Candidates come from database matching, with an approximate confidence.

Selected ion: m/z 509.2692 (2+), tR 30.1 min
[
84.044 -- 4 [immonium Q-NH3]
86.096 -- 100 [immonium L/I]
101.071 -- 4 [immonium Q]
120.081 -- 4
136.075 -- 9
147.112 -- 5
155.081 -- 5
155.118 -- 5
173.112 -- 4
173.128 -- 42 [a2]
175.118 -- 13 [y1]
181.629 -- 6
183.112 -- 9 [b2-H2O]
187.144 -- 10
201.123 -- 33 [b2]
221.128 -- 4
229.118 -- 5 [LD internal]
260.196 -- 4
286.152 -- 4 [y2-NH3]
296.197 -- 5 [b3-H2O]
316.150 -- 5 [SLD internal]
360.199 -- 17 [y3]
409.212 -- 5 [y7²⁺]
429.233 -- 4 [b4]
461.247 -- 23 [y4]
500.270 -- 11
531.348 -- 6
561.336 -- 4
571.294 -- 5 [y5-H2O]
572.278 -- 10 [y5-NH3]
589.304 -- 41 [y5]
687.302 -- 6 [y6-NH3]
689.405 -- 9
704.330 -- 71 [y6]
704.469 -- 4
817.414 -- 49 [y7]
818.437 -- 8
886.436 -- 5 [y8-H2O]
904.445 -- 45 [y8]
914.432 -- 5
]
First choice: LSLDQTGQR
Estimated probability: 99%
Mods: none
Molecular formula: C41H72N14O16
Calculated monoisotopic mass: 1016.5251 Da
Error: -1.2 ppm
Share of listed intensity explained: 83%
Bonds covered: 7 of 8
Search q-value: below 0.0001
Order taken from the database: G7-Q8

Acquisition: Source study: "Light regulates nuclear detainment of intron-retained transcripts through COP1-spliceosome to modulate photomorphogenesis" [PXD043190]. Taxonomy: Arabidopsis thaliana. Sample details: genotype: DCS1 overexpression (YFP tag); treatment: immunoprecipitation bait DCS1 (YFP tag). Digestion protease: trypsin. Precursors were fragmented using HCD; instrument: Orbitrap Fusion.